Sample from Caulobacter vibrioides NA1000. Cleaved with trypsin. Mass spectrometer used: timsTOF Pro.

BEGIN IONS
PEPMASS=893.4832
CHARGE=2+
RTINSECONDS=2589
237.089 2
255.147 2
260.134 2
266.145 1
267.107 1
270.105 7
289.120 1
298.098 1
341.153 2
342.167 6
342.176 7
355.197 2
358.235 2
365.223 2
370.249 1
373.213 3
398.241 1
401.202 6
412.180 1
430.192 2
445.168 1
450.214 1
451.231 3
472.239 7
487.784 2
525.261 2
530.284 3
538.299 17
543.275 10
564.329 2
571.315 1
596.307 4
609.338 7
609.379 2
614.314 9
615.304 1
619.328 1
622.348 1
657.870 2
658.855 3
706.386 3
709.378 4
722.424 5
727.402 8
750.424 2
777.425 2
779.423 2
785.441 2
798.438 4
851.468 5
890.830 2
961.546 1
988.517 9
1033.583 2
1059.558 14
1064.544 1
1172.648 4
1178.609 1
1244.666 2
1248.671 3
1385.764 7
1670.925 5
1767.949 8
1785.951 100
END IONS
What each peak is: 255.147 is y2, 270.105 is b3-18, 342.176 is y3, 355.197 is APVS internal, 401.202 is b4, 451.231 is LAHE internal, 472.239 is b5, 525.261 is b6-18, 530.284 is y10(2+), 538.299 is y5, 543.275 is b6, 596.307 is b7-18, 609.338 is y6, 614.314 is b7, 622.348 is y12(2+), 657.870 is y13(2+), 709.378 is b8-18, 722.424 is y7, 727.402 is b8, 785.441 is y16(2+), 798.438 is b9, 851.468 is y8, 988.517 is y9, 1059.558 is y10, 1064.544 is b11, 1172.648 is y11, 1248.671 is b13, 1385.764 is y14, 1670.925 is y17, 1785.951 is precursor
Candidates: {"DTAIAAALAHELAPVSVH": "99%"}
PTMs: none; Elemental formula: C79H128N22O25; Calculated monoisotopic mass: 1784.9421 Da; Error: +5.5 ppm; Backbone bonds with an ion: 14 of 17; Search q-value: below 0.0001; Protein's organism: Caulobacter vibrioides; Precursor neutral mass: 1784.952 Da; Residues whose order the peaks leave open: A3-I4, P14-V15, V17-H18